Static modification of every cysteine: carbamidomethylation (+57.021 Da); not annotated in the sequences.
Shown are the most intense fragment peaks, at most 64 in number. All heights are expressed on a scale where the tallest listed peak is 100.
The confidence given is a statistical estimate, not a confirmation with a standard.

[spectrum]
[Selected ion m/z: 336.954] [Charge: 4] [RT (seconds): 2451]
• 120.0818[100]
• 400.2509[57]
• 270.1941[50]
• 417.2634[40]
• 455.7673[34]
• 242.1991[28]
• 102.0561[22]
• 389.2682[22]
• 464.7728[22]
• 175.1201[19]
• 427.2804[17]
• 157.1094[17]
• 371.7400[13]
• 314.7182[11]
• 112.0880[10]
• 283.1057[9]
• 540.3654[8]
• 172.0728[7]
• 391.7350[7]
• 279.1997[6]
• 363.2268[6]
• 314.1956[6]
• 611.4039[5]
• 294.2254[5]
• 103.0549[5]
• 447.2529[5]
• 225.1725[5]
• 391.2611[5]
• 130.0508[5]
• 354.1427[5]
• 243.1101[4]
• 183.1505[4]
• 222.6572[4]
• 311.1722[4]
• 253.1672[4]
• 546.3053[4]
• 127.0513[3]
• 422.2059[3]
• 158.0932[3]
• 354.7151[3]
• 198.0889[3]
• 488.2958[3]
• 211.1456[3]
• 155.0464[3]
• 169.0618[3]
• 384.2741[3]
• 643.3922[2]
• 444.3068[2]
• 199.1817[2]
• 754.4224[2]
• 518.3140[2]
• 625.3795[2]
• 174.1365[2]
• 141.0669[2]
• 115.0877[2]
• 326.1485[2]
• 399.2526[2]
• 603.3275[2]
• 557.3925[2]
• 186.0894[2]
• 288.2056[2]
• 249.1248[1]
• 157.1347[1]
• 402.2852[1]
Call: RLFEGNALLRR (almost certain)
Calculated mass: 1343.7786 Da
Matched intensity: 84%
Protein: Small ribosomal subunit protein uS4 (RPS9, P46781)
Position in protein: 70-80
Protein's organism: Homo sapiens
Observed mass: 1343.787 Da
Order not fixed by the main ion series: R1-L2, L9-R10
Fragment matches:
  175.12 y1
  444.31 y3
  222.66 y3^2
  557.39 y4
  279.20 y4^2
  314.72 y5^2
  371.74 y6^2
  400.25 y7^2
  464.77 y8^2
  270.19 b2
  417.26 b3
  546.31 b4
  603.33 b5
  157.11 y1-H2O
  158.09 y1-NH3
  314.20 y2-NH3
  427.28 y3-NH3
  540.37 y4-NH3
  611.40 y5-NH3
  363.23 y6-NH3^2
  391.74 y7-NH3^2
  455.77 y8-H2O^2
  253.17 b2-NH3
  399.25 b3-H2O
  242.20 a2
  389.27 a3
  518.31 a4
  172.07 internal-GN
  186.09 internal-NA
  243.11 internal-GNA
  102.06 Imm-E
  112.09 Imm-R-NH3
  120.08 Imm-F

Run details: The specimen is from Homo sapiens. Conditions of this sample: extract: whole proteome; method: triplex SILAC (light/medium/heavy), basic reversed-phase fractionation, Q Exactive; silac mix: light DMSO, medium lenalidomide 1 uM, heavy lenalidomide 10 uM; fraction: 17. Digestion of the proteins employed trypsin. Fragmentation technique: HCD.